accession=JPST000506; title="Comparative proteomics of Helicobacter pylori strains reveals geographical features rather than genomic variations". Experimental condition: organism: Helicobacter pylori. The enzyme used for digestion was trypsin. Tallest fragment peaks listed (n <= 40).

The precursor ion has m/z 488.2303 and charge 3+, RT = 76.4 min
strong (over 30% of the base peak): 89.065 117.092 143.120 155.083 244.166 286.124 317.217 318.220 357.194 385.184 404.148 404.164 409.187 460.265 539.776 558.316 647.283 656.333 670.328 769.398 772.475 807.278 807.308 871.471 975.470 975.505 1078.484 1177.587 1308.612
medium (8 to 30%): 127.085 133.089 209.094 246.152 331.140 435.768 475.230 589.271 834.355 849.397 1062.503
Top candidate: none found